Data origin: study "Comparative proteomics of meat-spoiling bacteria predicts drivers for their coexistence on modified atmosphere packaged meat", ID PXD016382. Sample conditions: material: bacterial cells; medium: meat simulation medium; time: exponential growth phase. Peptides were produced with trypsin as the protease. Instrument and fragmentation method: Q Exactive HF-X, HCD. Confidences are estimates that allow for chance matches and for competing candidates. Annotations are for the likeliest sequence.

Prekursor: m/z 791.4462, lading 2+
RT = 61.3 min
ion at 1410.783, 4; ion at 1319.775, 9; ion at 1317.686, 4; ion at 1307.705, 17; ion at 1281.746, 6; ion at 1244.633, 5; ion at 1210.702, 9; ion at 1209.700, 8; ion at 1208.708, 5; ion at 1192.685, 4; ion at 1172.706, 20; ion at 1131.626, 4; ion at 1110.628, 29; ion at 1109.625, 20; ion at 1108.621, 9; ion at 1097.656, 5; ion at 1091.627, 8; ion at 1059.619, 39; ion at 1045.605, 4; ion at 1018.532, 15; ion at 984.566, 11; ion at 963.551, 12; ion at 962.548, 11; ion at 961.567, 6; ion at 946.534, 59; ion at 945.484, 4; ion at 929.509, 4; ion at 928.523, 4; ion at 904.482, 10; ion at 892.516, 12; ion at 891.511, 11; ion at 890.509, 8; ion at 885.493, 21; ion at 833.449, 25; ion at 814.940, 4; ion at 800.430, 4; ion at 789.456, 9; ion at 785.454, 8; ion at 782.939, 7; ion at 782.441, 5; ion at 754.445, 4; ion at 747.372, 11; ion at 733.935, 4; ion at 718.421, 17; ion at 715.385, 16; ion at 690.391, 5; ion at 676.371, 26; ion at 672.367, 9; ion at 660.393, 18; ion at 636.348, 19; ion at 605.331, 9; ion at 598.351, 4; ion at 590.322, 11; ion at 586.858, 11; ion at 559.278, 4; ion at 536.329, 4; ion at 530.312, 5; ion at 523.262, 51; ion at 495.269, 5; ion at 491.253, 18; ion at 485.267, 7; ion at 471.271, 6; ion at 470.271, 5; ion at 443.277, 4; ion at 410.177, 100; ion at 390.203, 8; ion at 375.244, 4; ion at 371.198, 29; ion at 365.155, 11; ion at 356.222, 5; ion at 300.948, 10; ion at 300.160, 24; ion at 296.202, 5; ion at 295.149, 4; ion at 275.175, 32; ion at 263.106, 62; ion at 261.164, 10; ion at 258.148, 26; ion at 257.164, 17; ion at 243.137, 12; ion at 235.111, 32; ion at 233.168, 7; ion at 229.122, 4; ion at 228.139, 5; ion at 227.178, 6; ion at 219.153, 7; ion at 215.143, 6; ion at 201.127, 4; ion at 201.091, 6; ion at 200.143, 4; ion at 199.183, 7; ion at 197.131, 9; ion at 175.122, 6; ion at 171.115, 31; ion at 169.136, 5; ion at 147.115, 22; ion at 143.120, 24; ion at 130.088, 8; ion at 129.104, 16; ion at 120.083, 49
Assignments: [(147.115, "y_1 +K"), (275.175, "y_2 +Q"), (390.203, "y_3 +D"), (491.253, "y_4 +T"), (590.322, "y_5 +V"), (718.421, "y_6 +K"), (833.449, "y_7 +D"), (946.534, "y_8 +L"), (1059.619, "y_9 +I"), (530.312, "y_9 2+"), (1172.706, "y_10 +L"), (586.858, "y_10 2+"), (1319.775, "y_11 +F"), (660.393, "y_11 2+"), (263.106, "b_2 +DF"), (410.177, "b_3 +F"), (523.262, "b_4 +L"), (636.348, "b_5 +I"), (1091.627, "b_9"), (1192.685, "b_10 +T"), (1307.705, "b_11 +D"), (129.104, "y_1-H2O"), (130.088, "y_1-NH3"), (257.164, "y_2-H2O"), (258.148, "y_2-NH3"), (928.523, "y_8-H2O"), (929.509, "y_8-NH3"), (235.111, "a_2"), (495.269, "a_4"), (782.441, "prec-H2O 2+"), (199.183, "int(LI-CO)"), (201.127, "int(VT)"), (227.178, "int(LI)"), (229.122, "int(LD)"), (233.168, "int(FL-CO)"), (261.164, "int(FL)"), (295.149, "int(FF)"), (120.083, "imm. F"), (782.939, "prec-H2O 2+ iso1")]
Potential peptides:
1. DFFLILDKVTDQK 0.90
Mods: none | Elemental formula: C74H116N16O22 | Monoisotopic mass: 1580.8450 Da | Error: +20.7 ppm | Explained intensity: 57% | Cleavages seen: 11 of 12 | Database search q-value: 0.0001 | Residues whose order the peaks leave open: D1-F2
Probably co-isolated: GKDFDLAPTIGELNDIATESLR [z=3] - y_1 175.122, y_5 605.331, y_6 676.371, b_7 747.372, y_7 789.456, y_8 904.482, b_9 945.484, y_9 1018.532, b_12 1244.633, y_12 1317.686